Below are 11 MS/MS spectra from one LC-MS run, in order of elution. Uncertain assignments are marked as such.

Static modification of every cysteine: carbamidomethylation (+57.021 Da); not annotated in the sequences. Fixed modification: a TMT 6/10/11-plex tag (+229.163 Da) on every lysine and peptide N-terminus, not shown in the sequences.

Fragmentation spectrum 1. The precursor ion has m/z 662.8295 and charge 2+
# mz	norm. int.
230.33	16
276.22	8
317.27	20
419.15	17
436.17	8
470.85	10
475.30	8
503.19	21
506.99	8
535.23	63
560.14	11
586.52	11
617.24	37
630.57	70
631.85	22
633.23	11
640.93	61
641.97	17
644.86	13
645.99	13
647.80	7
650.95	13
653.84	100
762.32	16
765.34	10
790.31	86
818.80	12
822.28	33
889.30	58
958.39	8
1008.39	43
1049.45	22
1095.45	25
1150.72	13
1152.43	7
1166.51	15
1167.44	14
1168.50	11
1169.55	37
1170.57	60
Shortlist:
- SWGTEVCTR: 0.99
Monoisotopic mass: 1323.6444 Da; Bonds covered: 6 of 8; Protein's organism: Paratrimastix pyriformis; Peptide ends: one end was not made by the enzyme
Marked peaks:
mz,ion
276.22,y2+ +TR
436.17,y3+ +C
535.23,y4+ +V
765.34,y6+ +TE
822.28,y7+ +G
1008.39,y8+ +W
317.27,b1+ +S
503.19,b2+ +W
560.14,b3+ +G
790.31,b5+ +TE
889.30,b6+ +V
1049.45,b7+ +C
419.15,y3-NH3+
475.30,a2+
762.32,a5+
653.84,precursor-H2O++

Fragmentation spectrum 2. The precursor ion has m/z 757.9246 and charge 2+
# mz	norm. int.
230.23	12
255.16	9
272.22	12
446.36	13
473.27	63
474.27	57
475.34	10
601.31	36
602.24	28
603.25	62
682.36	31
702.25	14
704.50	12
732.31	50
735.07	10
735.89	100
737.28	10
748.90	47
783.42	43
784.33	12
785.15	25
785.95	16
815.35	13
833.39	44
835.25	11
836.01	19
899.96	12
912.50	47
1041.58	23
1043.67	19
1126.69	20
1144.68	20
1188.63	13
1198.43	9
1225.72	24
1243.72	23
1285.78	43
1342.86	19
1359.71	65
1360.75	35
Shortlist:
- PFEETPLTVPR: 0.99
Monoisotopic mass: 1513.8343 Da; Bonds covered: 8 of 10; Protein's organism: Paratrimastix pyriformis
Marked peaks:
mz,ion
272.22,y2+ +PR
682.36,y6+
783.42,y7+ +T
912.50,y8+ +E
1041.58,y9+ +E
1188.63,y10+ +F
603.25,b3+ +PFE
732.31,b4+ +E
833.39,b5+ +T
1043.67,b7+ +PL
1144.68,b8+ +T
1243.72,b9+ +V
255.16,y2-NH3+
815.35,b5-H2O+
1225.72,b9-H2O+
446.36,a2+
704.50,a4+
748.90,precursor-H2O++
784.33,y7+ M+1

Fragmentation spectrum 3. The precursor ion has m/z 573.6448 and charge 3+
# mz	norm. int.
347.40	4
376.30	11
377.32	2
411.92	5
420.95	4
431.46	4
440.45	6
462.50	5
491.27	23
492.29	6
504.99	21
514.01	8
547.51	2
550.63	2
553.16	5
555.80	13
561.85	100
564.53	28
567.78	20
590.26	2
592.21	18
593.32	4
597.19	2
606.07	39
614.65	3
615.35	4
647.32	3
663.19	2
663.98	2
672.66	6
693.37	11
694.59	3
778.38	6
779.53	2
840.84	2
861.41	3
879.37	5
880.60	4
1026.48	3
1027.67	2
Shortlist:
- NFVGMTFTTDK: 0.99
Monoisotopic mass: 1717.9115 Da; Bonds covered: 7 of 10; Protein's organism: Paratrimastix pyriformis; Peptide ends: one end was not made by the enzyme
Marked peaks:
mz,ion
376.30,y1+ +K
592.21,y3+ +TD
693.37,y4+ +T
420.95,y5++ +F
590.26,b3+ +NFV
647.32,b4+ +G
778.38,b5+ +M
879.37,b6+ +T
440.45,b6++
1026.48,b7+ +F
564.53,b8++ +T
861.41,b6-H2O+
504.99,b7-H2O++
491.27,y2+ or b2+
606.07,b9-H2O++ or y9-H2O++
567.78,precursor-H2O+++
377.32,y1+ M+1
593.32,y3+ M+1
779.53,b5+ M+1
1027.67,b7+ M+1

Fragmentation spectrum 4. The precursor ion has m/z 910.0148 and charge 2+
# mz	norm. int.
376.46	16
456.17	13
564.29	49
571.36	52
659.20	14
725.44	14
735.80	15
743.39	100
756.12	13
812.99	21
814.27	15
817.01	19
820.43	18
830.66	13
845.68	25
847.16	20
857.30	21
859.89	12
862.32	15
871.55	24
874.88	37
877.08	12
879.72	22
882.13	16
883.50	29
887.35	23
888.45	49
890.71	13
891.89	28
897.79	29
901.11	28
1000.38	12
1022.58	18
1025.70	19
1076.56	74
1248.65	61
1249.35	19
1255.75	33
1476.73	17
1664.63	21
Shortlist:
- ILDGN[Deamidated]NIGLDTSK: 0.98
Monoisotopic mass: 1818.0140 Da; Bonds covered: 6 of 12; Protein's organism: Paratrimastix pyriformis
Marked peaks:
mz,ion
564.29,y3+ +TSK
1076.56,y8+
1248.65,y10+ +GN[Deamidated]
1476.73,y12+ +LD
456.17,b2+ +IL
571.36,b3+ +D
743.39,b5+ +GN[Deamidated]
857.30,b6+ +N
1255.75,b10+
725.44,b5-H2O+
901.11,precursor-H2O++

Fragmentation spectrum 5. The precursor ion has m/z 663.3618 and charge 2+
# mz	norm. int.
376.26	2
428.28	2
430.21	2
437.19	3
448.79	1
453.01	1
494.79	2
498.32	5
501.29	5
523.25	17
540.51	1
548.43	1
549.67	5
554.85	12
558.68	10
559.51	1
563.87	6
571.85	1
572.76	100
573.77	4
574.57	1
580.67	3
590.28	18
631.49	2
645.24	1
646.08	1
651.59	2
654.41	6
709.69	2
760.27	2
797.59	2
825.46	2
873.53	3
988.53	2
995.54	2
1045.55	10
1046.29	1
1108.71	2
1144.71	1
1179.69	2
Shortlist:
- SLAGTTLDGVY: 0.90
Monoisotopic mass: 1324.7077 Da; Bonds covered: 5 of 10; Protein's organism: Paratrimastix pyriformis; Peptide ends: one end was not made by the enzyme
Marked peaks:
mz,ion
825.46,y8+
501.29,b3+ +SLA
760.27,b6+ +GTT
873.53,b7+ +L
988.53,b8+ +D
1045.55,b9+ +G
654.41,precursor-H2O++

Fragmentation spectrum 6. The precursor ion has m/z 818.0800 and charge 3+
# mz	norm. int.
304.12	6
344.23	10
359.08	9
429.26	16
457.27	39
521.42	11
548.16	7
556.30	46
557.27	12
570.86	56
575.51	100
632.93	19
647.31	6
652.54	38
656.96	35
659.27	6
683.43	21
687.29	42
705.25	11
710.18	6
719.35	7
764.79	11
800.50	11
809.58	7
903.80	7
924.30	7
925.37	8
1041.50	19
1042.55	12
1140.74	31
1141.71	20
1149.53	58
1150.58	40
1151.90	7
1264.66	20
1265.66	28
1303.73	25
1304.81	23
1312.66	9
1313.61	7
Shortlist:
- QLVIN[Deamidated]GADVYPGANYVEDER: 0.85
- Q[Deamidated]LVINGADVYPGANYVEDER: 0.05
Localization is not certain.
Monoisotopic mass: 2451.2121 Da; Bonds covered: 8 of 19; Protein's organism: Paratrimastix pyriformis
Marked peaks (first sequence):
mz,ion
304.12,y2+ +ER
548.16,y4+ +ED
647.31,y5+ +V
924.30,y7+ +NY
1149.53,y10+ +PGA
575.51,y10++
1312.66,y11+ +Y
656.96,y11++
683.43,b4+
1041.50,b8+
521.42,b8++
1140.74,b9+ +V
570.86,b9++
1303.73,b10+ +Y
652.54,b10++
764.79,b13++ +PGA
903.80,b15++ +NY
1042.55,b8+ M+1
1141.71,b9+ M+1
1150.58,y10+ M+1
1304.81,b10+ M+1
1313.61,y11+ M+1

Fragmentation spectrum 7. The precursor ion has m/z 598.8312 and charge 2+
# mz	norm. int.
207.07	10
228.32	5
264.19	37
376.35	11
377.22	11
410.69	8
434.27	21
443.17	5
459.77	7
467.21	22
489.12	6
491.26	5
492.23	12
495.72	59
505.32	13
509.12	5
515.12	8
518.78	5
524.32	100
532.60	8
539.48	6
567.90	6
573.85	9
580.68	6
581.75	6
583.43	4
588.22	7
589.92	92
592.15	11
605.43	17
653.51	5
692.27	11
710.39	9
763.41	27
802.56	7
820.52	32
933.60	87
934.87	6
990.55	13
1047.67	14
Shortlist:
- VYLSAGLGGM: 0.99
Monoisotopic mass: 1195.6474 Da; Bonds covered: 8 of 9; Protein's organism: Paratrimastix pyriformis; Peptide ends: one end was not made by the enzyme
Marked peaks:
mz,ion
207.07,y2+ +GM
264.19,y3+ +G
377.22,y4+ +L
434.27,y5+ +G
505.32,y6+ +A
592.15,y7+ +S
492.23,b2+ +VY
605.43,b3+ +L
692.27,b4+ +S
763.41,b5+ +A
820.52,b6+ +G
933.60,b7+ +L
990.55,b8+ +G
1047.67,b9+ +G
802.56,b6-H2O+
589.92,precursor-H2O++

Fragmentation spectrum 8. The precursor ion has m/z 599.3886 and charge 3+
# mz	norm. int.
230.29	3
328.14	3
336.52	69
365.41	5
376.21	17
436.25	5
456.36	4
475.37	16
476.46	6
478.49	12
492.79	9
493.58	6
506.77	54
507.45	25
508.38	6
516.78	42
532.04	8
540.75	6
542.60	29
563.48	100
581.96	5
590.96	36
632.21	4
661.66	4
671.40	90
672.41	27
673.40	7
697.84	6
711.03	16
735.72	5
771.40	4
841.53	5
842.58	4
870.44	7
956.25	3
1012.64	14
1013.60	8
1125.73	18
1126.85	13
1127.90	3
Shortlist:
- SIMAPILGLPVVK: 0.99
Monoisotopic mass: 1795.1411 Da; Bonds covered: 5 of 12; Protein's organism: Paratrimastix pyriformis; Peptide ends: one end was not made by the enzyme
Marked peaks:
mz,ion
376.21,y1+ +K
475.37,y2+ +V
671.40,y4+ +PV
336.52,y4++
841.53,y6+ +GL
478.49,b7++
1012.64,b8+ +G
506.77,b8++
1125.73,b9+ +L
563.48,b9++
661.66,b11++ +PV
711.03,b12++ +V
476.46,y2+ M+1
672.41,y4+ M+1
1013.60,b8+ M+1
1126.85,b9+ M+1

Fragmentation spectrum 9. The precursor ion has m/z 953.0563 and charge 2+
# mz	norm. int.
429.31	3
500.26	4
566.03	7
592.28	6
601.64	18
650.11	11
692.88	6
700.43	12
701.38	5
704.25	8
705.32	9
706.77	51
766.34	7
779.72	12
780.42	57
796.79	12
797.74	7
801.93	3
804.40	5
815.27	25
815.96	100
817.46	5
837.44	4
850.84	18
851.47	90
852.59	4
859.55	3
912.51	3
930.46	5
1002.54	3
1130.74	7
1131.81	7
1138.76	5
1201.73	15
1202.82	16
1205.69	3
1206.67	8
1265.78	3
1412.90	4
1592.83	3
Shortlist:
- LKPGFEAPIFAAW: 0.99
Monoisotopic mass: 1904.0966 Da; Bonds covered: 7 of 12; Protein's organism: Paratrimastix pyriformis; Peptide ends: one end was not made by the enzyme
Marked peaks:
mz,ion
704.25,y6+
1205.69,y11+
700.43,b2+ +LK
1130.74,b6+
566.03,b6++
1201.73,b7+ +A
601.64,b7++
650.11,b8++ +P
706.77,b9++ +I
815.96,b11++ +FA
851.47,b12++ +A
779.72,b3-H2O+
837.44,b4-NH3+
780.42,b3-NH3+ or b10++
701.38,b2+ M+1

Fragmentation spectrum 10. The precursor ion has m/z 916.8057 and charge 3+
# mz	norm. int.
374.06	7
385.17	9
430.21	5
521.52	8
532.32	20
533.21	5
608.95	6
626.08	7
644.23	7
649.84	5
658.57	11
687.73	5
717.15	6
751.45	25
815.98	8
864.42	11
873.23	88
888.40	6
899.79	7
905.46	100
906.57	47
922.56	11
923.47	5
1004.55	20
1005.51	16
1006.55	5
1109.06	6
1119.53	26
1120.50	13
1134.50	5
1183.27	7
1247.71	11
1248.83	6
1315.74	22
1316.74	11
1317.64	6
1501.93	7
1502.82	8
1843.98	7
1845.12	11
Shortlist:
- TIQNN[Deamidated]GFNPVWNEVPFEFPLR: 0.50
- TIQN[Deamidated]NGFNPVWNEVPFEFPLR: 0.25
- TIQ[Deamidated]NNGFNPVWNEVPFEFPLR: 0.15
Localization is not certain.
Protein's organism: Paratrimastix pyriformis
Marked peaks (first sequence):
mz,ion
385.17,y3+ +PLR
532.32,y4+ +F
905.46,y7+ +PFE
1004.55,y8+ +V
1247.71,y10+ +NE
1119.53,b8+
608.95,b9++ +P
1315.74,b10+ +V
658.57,b10++
1501.93,b11+ +W
751.45,b11++
873.23,b13++ +NE
1843.98,b14+ +V
922.56,b14++
1109.06,b17++ +PFE
888.40,y7-NH3+
533.21,y4+ M+1
906.57,y7+ M+1
1120.50,b8+ M+1
1248.83,y10+ M+1
1316.74,b10+ M+1
1502.82,b11+ M+1

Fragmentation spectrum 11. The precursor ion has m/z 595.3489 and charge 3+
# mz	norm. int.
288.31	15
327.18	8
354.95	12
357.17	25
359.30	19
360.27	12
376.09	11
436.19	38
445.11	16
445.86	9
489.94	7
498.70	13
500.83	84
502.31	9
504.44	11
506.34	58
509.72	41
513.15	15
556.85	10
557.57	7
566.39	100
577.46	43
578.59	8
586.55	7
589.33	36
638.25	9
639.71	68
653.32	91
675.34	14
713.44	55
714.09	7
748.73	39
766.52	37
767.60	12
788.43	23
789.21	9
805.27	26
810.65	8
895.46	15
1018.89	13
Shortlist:
- LFGQLTELFFAIR: 0.99
Monoisotopic mass: 1783.0235 Da; Bonds covered: 8 of 12; Protein's organism: Paratrimastix pyriformis
Marked peaks:
mz,ion
288.31,y2+ +IR
359.30,y3+ +A
506.34,y4+ +F
653.32,y5+ +F
327.18,y5++
766.52,y6+ +L
895.46,y7+ +E
498.70,y8++ +T
675.34,b4+
788.43,b5+ +L
445.11,b6++ +T
509.72,b7++ +E
566.39,b8++ +L
639.71,b9++ +F
713.44,b10++ +F
748.73,b11++ +A
489.94,y8-H2O++
500.83,b7-H2O++
557.57,b8-H2O++
589.33,precursor-H2O+++
767.60,y6+ M+1

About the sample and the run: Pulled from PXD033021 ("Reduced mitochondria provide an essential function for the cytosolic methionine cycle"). The sample originates from Paratrimastix pyriformis. The proteins had been digested by trypsin. The instrument was Orbitrap Fusion, and the fragmentation method was CID. The fragment scans are low resolution (about ±0.5 m/z).